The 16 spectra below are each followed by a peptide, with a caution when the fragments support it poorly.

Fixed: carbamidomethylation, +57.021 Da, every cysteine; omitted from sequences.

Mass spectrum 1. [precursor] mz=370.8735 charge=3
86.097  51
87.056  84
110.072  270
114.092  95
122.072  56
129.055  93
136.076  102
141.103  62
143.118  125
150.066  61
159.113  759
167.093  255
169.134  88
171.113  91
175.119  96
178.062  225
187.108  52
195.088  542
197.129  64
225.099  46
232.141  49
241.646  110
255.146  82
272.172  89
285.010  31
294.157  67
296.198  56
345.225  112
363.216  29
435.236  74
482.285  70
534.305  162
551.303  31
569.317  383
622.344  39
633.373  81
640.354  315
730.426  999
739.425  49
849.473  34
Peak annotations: 110.072 (imm H) | 136.076 (imm Y) | 159.113 (a2) | 167.093 (GH-CO internal) | 169.134 (PV-CO internal) | 175.119 (y1) | 187.108 (b2) | 195.088 (GH internal) | 197.129 (PV internal) | 255.146 (y2-NH3) | 272.172 (y2) | 294.157 (VGH internal) | 296.198 (PVV internal) | 435.236 (y3) | 534.305 (y4) | 633.373 (y5) | 730.426 (y6)
Possible sequences: {"SVGHPVVYPR": "very high, 99%"}
Source protein: Citrate synthase (gltA2, A0ABY3Z882)
Residues the ladder does not order: S1-V2, G3-H4

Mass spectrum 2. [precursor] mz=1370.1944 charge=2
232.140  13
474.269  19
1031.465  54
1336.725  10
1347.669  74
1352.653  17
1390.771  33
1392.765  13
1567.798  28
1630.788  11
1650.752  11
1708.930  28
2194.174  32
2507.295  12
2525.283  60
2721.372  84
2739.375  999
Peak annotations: 232.140 (y2) | 474.269 (y4) | 1031.465 (b9) | 1336.725 (y13) | 1708.930 (y17) | 2194.174 (y21) | 2507.295 (y24-H2O) | 2525.283 (y24) | 2739.375 (prec)
Possible sequences: {"VDESDRITDATTVPLKPTGGPDLEGR": "low, 60%"}

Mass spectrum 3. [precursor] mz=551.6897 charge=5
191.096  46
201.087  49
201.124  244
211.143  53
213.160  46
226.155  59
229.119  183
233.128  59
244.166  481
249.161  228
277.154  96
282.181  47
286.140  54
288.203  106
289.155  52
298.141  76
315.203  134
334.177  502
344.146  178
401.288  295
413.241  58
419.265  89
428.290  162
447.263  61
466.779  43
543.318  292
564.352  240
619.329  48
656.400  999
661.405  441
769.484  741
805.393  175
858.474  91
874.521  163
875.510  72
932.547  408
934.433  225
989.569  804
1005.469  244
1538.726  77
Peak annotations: 201.124 (a2) | 229.119 (b2) | 286.140 (IDG internal) | 288.203 (y2) | 344.146 (b3) | 401.288 (y3) | 564.352 (y4) | 661.405 (y5) | 874.521 (y8)
Possible sequences: {"LDDIDGIVLTHGHEDHIGGVPYLLR": "high, 90%"}
Source protein: Ribonuclease J (rnj, A0ABY3YXA4)
Residues the ladder does not order: L1-D2, I4-I17, G18-V20, L24-R25

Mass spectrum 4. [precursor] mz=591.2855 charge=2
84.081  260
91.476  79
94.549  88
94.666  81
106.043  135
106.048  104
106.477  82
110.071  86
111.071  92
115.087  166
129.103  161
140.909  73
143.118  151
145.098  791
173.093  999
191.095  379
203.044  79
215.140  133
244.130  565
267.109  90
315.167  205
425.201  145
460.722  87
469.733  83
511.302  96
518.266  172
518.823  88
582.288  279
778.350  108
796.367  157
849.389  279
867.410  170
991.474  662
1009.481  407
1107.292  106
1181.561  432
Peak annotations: 110.071 (imm H) | 145.098 (a2) | 173.093 (b2) | 582.288 (prec-H2O 2+) | 991.474 (y7-H2O) | 1009.481 (y7) | 1181.561 (prec)
Possible sequences: {"ATWHHLCTR": "low, 60%"}

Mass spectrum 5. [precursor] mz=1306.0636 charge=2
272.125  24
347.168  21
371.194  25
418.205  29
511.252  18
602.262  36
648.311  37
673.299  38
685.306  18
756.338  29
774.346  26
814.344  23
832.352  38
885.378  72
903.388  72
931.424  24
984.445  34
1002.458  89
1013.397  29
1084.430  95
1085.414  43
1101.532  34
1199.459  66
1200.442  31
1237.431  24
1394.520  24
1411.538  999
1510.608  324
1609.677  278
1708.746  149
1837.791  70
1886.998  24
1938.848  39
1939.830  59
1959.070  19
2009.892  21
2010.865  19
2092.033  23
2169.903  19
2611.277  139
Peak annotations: 272.125 (AEA internal) | 347.168 (y3) | 371.194 (b4) | 418.205 (y4) | 602.262 (b6) | 673.299 (b7) | 756.338 (b8-H2O) | 774.346 (b8) | 885.378 (b9-H2O) | 903.388 (b9) | 984.445 (b10-H2O) | 1002.458 (b10) | 1013.397 (y9) | 1084.430 (y10) | 1101.532 (b11) | 1199.459 (y11) | 1394.520 (y13-NH3) | 1411.538 (y13) | 1510.608 (y14) | 1609.677 (y15) | 1708.746 (y16) | 1837.791 (y17) | 1938.848 (y18) | 2169.903 (y20)
Possible sequences: {"AVAEACATEVVVPDDAGCCAFAGDR": "very high, 99%"}
Source protein: D-lactate dehydrogenase (cytochrome) (SRIMR7_04535, A0ABY3YUR1)
Residues the ladder does not order: A1-E4, P13-D14, G17-F21, G23-R25

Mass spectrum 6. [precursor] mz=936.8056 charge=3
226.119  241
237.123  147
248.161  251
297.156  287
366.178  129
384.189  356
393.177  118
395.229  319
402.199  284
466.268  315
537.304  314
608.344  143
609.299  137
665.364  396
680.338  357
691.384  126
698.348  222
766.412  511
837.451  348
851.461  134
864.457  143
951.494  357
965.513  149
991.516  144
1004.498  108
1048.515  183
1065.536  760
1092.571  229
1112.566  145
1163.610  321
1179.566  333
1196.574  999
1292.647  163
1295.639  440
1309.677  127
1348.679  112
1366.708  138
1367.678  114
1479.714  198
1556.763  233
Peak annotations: 226.119 (b3-H2O) | 248.161 (y2) | 297.156 (PQA internal) | 384.189 (b5-H2O) | 395.229 (y3) | 402.199 (b5) | 466.268 (y4) | 537.304 (y5) | 608.344 (y6) | 609.299 (b7-H2O) | 665.364 (y7) | 680.338 (b8-H2O) | 698.348 (b8) | 766.412 (y8) | 837.451 (y9) | 951.494 (y10) | 991.516 (b11-H2O) | 1048.515 (y11-NH3) | 1065.536 (y11) | 1092.571 (b12-H2O) | 1163.610 (b13-H2O) | 1196.574 (y12) | 1292.647 (b15-NH3) | 1295.639 (y13) | 1309.677 (b15) | 1348.679 (b16-H2O) | 1366.708 (b16) | 1556.763 (y16)
Possible sequences: {"ATAGTPQAPTITAAGGFVMNNATGAAAFTK": "very high, 99%"}
Source protein: D-alanyl-D-alanine carboxypeptidase (SRIMR7_00835, A0ABY3YSP0)
Residues the ladder does not order: A1-T5, P6-A8, P9-A14, T29-K30

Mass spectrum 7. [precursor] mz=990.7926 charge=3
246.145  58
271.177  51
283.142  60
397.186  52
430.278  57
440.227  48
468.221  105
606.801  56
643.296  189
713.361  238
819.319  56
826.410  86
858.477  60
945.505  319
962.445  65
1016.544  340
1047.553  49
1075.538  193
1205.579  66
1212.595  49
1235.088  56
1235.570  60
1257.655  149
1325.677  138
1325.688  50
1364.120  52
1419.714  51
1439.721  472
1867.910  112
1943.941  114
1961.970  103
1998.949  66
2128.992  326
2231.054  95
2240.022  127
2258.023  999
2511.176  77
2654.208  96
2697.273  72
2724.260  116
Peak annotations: 246.145 (y3) | 283.142 (PGGA internal) | 397.186 (PGGAGG internal) | 606.801 (b10 2+) | 643.296 (b5) | 713.361 (y10) | 826.410 (b14 2+) | 962.445 (b8) | 1075.538 (b9) | 1212.595 (b10) | 1325.677 (b11) | 1439.721 (b12) | 1867.910 (b16-H2O) | 2128.992 (b19) | 2240.022 (b20-H2O) | 2258.023 (b20) | 2654.208 (b26)
Possible sequences: {"RHAYDYGVIHLNPDSFGGEEPGGAGGALGG": "high, 90%"}
Source protein: Ribosome hibernation promoting factor (lrtA, A0ABY3Z7I7)
Residues the ladder does not order: R1-D5, Y6-V8, P13-D14, S15-E19, P21-G26, L28-G30

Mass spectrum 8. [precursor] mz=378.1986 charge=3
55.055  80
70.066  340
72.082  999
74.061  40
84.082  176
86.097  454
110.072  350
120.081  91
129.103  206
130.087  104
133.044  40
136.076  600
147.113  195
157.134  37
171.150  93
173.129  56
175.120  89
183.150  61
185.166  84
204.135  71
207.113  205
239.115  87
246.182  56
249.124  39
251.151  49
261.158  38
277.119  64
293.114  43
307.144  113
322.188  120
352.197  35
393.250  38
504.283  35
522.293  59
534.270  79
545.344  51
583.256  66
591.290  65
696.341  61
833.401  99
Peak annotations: 72.082 (imm V) | 74.061 (y1 2+) | 84.082 (imm K-NH3) | 86.097 (imm L/I) | 110.072 (imm H) | 120.081 (imm F) | 129.103 (y1-H2O) | 130.087 (y1-NH3) | 133.044 (imm C(cam)) | 147.113 (y1) | 171.150 (a2) | 239.115 (TH internal) | 249.124 (FE-CO internal) | 251.151 (HL internal) | 261.158 (LF internal) | 277.119 (FE internal) | 307.144 (y2) | 352.197 (THL internal) | 583.256 (y4) | 696.341 (y5) | 833.401 (y6)
Possible sequences: {"VVTHLFECK": "very high, 99%"}
Source protein: DUF3027 domain-containing protein (SRIMR7_16030, A0ABY3Z134)
Residues the ladder does not order: V1-T3, F6-E7

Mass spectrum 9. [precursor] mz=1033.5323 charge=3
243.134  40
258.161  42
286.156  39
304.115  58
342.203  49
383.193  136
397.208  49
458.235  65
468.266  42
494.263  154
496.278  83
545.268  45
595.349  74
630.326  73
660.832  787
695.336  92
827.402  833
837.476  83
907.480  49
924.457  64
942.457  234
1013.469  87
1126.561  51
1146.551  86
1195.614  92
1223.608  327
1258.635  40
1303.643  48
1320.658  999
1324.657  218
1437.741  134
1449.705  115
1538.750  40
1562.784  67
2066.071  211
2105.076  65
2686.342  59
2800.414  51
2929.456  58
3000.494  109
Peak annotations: 243.134 (EI internal) | 258.161 (a2) | 286.156 (b2) | 342.203 (VEI internal) | 383.193 (PGVE internal) | 397.208 (PLAD internal) | 458.235 (y4) | 468.266 (b4-H2O) | 494.263 (PPLAD internal) | 496.278 (PGVEI internal) | 545.268 (y5) | 595.349 (PGVEIV internal) | 630.326 (b6) | 660.832 (y13 2+) | 827.402 (y8) | 924.457 (b9-H2O) | 1013.469 (y10) | 1126.561 (y11) | 1195.614 (b12) | 1223.608 (y12) | 1303.643 (y13-NH3) | 1320.658 (y13) | 1324.657 (b13) | 1437.741 (b14) | 1449.705 (y14) | 1562.784 (y15)
Possible sequences: {"WVTVGSPSQPGVEIVLEPPLADPNASPADR": "very high, 99%"}
Source protein: Glyoxalase-like domain protein (SRIMR7_16720, A0ABY3Z0H6)
Residues the ladder does not order: W1-V2, T3-S6, P7-V12, A21-D22, P23-A25, P27-R30

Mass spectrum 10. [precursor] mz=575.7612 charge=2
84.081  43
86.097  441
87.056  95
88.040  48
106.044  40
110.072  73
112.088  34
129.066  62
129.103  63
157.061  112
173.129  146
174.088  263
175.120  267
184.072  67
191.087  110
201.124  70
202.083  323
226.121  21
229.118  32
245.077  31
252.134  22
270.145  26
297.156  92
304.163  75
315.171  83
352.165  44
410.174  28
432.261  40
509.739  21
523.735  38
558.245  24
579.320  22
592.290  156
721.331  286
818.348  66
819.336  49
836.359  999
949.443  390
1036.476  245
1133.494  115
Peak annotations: 84.081 (imm K-NH3) | 86.097 (imm L/I) | 87.056 (a1) | 88.040 (imm D) | 112.088 (imm R-NH3) | 173.129 (SI-CO internal) | 174.088 (a2) | 175.120 (y1) | 184.072 (b2-H2O) | 201.124 (SI internal) | 202.083 (b2) | 229.118 (ID internal) | 245.077 (DE internal) | 297.156 (b3-H2O) | 304.163 (y2) | 315.171 (b3) | 352.165 (y5-H2O 2+) | 410.174 (y6-NH3 2+) | 432.261 (y3) | 509.739 (y8-H2O 2+) | 592.290 (y4) | 721.331 (y5) | 818.348 (y6-H2O) | 819.336 (y6-NH3) | 836.359 (y6) | 949.443 (y7) | 1036.476 (y8)
Possible sequences: {"NSIDECKER": "very high, 99%"}
Source protein: DNA-directed RNA polymerase subunit beta (rpoB, A0ABY3Z409)
Residues the ladder does not order: none

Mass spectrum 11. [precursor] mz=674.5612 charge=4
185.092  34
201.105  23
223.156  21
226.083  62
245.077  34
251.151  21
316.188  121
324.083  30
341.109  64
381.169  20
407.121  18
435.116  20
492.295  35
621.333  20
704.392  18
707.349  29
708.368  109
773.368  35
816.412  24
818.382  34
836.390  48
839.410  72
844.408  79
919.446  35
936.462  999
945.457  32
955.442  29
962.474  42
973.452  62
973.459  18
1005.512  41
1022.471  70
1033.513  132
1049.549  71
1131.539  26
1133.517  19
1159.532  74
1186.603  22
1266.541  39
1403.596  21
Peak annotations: 223.156 (LH-CO internal) | 226.083 (b2-H2O) | 245.077 (DE internal) | 251.151 (LH internal) | 341.109 (b3-H2O) | 492.295 (y4) | 621.333 (y5) | 708.368 (y6) | 839.410 (y7) | 919.446 (y8-NH3) | 936.462 (y8) | 1049.549 (y9) | 1186.603 (y10)
Possible sequences: {"ENDEWEAGHAEGALHIPMSEFVAR": "high, 90%"}
Source protein: Thiosulfate sulfurtransferase GlpE (glpE1, A0ABY3Z383)
Residues the ladder does not order: E1-L14, F21-R24

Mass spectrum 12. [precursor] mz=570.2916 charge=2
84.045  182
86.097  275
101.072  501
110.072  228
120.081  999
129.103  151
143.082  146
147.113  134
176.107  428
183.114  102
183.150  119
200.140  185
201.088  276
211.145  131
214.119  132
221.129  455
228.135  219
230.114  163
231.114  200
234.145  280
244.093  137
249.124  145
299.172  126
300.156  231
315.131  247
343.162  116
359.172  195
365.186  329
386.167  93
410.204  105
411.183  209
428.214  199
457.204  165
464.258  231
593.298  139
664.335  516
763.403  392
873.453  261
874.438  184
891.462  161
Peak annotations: 84.045 (imm E-H2O) | 101.072 (imm Q) | 120.081 (imm F) | 129.103 (y1-H2O) | 147.113 (y1) | 200.140 (QV-CO internal) | 201.088 (AE internal) | 221.129 (a2) | 228.135 (QV internal) | 230.114 (TQ internal) | 231.114 (b2-H2O) | 234.145 (y2) | 249.124 (b2) | 299.172 (QVA internal) | 300.156 (VAE internal) | 359.172 (b3-H2O) | 365.186 (y3) | 428.214 (QVAE internal) | 464.258 (y4) | 593.298 (y5) | 664.335 (y6) | 763.403 (y7) | 873.453 (y8-H2O) | 874.438 (y8-NH3) | 891.462 (y8)
Possible sequences: {"FTQVAEVMSK": "very high, 99%"}
Source protein: GMP reductase (guaB3, A0ABY3ZAC7)
Residues the ladder does not order: F1-T2

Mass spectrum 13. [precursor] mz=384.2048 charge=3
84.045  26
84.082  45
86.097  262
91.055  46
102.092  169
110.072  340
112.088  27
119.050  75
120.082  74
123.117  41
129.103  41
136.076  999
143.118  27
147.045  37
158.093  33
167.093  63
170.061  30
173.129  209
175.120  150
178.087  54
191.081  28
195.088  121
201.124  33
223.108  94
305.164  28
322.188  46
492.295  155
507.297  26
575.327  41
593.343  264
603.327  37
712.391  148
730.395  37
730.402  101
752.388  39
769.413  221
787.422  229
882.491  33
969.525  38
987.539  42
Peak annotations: 86.097 (imm L/I) | 110.072 (imm H) | 112.088 (imm R-NH3) | 120.082 (imm F) | 136.076 (imm Y) | 158.093 (y1-NH3) | 167.093 (GH-CO internal) | 173.129 (SL-CO internal) | 175.120 (y1) | 195.088 (GH internal) | 201.124 (SL internal) | 223.108 (a2) | 305.164 (y2-NH3) | 322.188 (y2) | 492.295 (y4) | 575.327 (y5-H2O) | 593.343 (y5) | 712.391 (y6-H2O) | 730.402 (y6) | 769.413 (y7-H2O) | 787.422 (y7) | 882.491 (y8-H2O) | 969.525 (y9-H2O) | 987.539 (y9)
Possible sequences: {"YSLGHTGIFR": "very high, 99%"}
Source protein: Lactonase, 7-bladed beta-propeller (SRIMR7_34160, A0ABY3ZA52)
Residues the ladder does not order: S2-L3, G7-I8

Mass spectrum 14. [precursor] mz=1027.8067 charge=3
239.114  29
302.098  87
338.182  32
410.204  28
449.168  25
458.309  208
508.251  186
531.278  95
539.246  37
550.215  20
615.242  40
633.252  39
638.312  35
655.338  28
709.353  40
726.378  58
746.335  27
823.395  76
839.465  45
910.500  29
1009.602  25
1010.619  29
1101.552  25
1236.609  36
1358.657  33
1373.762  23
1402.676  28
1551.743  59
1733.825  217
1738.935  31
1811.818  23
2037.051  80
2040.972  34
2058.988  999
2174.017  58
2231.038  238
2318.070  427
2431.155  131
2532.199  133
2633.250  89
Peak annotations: 302.098 (b3) | 449.168 (b4) | 508.251 (y4) | 550.215 (b5) | 633.252 (b6-H2O) | 746.335 (b7-H2O) | 823.395 (y7) | 1402.676 (y13) | 1733.825 (y16) | 2040.972 (y19-H2O) | 2058.988 (y19) | 2174.017 (y20) | 2231.038 (y21) | 2318.070 (y22) | 2431.155 (y23) | 2532.199 (y24) | 2633.250 (y25)
Possible sequences: {"DADFTTLSGDPVEPAYGPRPGDTVDGFER": "high, 90%"}
Source protein: Methylmalonyl-CoA mutase (scpA2, A0ABY3YYR0)
Residues the ladder does not order: D1-D3, P11-E13, P14-Y16, G17-D22, T23-D25, G26-R29

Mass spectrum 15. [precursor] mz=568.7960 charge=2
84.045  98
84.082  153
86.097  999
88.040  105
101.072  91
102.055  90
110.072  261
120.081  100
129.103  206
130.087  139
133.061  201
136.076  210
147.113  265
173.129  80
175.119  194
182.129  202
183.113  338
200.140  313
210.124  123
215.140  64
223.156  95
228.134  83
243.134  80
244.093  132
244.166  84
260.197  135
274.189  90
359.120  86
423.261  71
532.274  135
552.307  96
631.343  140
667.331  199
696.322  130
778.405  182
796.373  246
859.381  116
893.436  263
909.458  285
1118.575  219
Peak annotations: 84.045 (imm E-H2O) | 84.082 (imm K-NH3) | 86.097 (imm L/I) | 88.040 (imm D) | 101.072 (a1) | 102.055 (imm E) | 129.103 (y1-H2O) | 130.087 (y1-NH3) | 136.076 (imm Y) | 147.113 (y1) | 200.140 (a2) | 210.124 (b2-H2O) | 215.140 (LE-CO internal) | 228.134 (b2) | 243.134 (LE internal) | 260.197 (y2) | 423.261 (y3) | 552.307 (y4) | 667.331 (y5) | 696.322 (b6-H2O) | 796.373 (y6) | 859.381 (b7-H2O) | 909.458 (y7)
Possible sequences: {"QVLEDEYLK": "very high, 99%"}
Source protein: assimilatory sulfite reductase (ferredoxin) (sir, A0ABY3YXW1)
Residues the ladder does not order: Q1-V2

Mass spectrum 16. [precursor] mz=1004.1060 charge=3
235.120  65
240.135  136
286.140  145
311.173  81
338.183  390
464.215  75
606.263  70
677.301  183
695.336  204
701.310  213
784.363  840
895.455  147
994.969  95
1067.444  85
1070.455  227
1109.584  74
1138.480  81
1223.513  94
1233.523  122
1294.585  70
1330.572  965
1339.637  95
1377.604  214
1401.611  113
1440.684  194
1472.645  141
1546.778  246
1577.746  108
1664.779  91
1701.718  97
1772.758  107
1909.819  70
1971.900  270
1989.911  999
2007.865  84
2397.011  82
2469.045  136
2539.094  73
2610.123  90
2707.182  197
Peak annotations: 235.120 (PH internal) | 240.135 (PAA internal) | 286.140 (b3-H2O) | 311.173 (PAAA internal) | 338.183 (y2) | 606.263 (PHANDA internal) | 701.310 (y13 2+) | 784.363 (y6) | 1070.455 (y10) | 1233.523 (y11) | 1330.572 (y12) | 1401.611 (y13) | 1472.645 (y14) | 1701.718 (y16) | 1772.758 (y17) | 1909.819 (y18) | 2397.011 (y23) | 2539.094 (y25) | 2610.123 (y26) | 2707.182 (y27)
Possible sequences: {"TTTPAAASSTDPHANDAAPYGGGDPYADYR": "high, 90%"}
Source protein: Probable allantoicase (alc, A0ABY3Z750)
Residues the ladder does not order: S8-P12, N15-D16, G21-D24, P25-D28, Y29-R30

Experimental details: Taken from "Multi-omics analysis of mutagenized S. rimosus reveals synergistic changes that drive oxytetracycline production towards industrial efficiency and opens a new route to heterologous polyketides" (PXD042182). Sample source (organism): Streptomyces rimosus subsp. rimosus. Glass-bead lysis in ammonium bicarbonate, trifluoroethanol, DTT/iodoacetamide, trypsin digestion, SepPak cleanup; nanoLC C18 67 min gradient on Q Exactive Plus, data-dependent top 10 HCD; MaxQuant label-free quantification. The digesting enzyme was trypsin. Multiply charged fragments may be listed at their singly charged m/z, since the data were charge-deconvoluted.